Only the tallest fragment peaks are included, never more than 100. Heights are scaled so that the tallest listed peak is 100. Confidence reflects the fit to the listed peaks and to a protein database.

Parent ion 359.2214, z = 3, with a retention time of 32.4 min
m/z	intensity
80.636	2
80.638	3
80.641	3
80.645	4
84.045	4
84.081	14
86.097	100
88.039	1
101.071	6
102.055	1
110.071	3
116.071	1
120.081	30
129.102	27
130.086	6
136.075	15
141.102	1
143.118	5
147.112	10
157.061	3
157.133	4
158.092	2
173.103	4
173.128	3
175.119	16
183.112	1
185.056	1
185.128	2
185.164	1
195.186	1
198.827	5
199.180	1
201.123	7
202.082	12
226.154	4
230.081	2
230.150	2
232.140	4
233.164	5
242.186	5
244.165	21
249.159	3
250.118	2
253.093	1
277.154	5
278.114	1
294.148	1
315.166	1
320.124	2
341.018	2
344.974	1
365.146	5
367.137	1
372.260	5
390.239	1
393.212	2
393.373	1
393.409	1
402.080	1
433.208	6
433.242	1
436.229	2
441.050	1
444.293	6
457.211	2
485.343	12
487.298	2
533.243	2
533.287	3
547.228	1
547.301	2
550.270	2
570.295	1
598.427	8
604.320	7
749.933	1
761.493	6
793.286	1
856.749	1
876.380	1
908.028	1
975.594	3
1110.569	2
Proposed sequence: ISNYILKPK (0.99)
Molecular formula: C51H86N12O13; Error: -1.3 ppm; Neutral mass: 1074.642 Da
Fragment assignments: 147.112 y_1; 244.165 y_2; 372.260 y_3; 485.343 y_4; 598.427 y_5; 761.493 y_6; 201.123 b_2; 315.166 b_3; 129.102 y_1-H2O; 130.086 y_1-NH3; 226.154 y_2-H2O; 183.112 b_2-H2O; 173.128 a_2; 202.082 internal-SN; 242.186 internal-LK; 249.159 internal-YI-CO; 250.118 internal-NY-CO; 277.154 internal-YI; 278.114 internal-NY; 365.146 internal-SNY; 390.239 internal-YIL; 84.081 imm. K-NH3; 86.097 imm. L/I; 136.075 imm. Y

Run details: Organism(s): Schistosoma mansoni. The sample: material: esophageal fragment of adult worm; time: adult, 45 days after mouse infection. Protease used: trypsin. Source instrument: Q Exactive HF.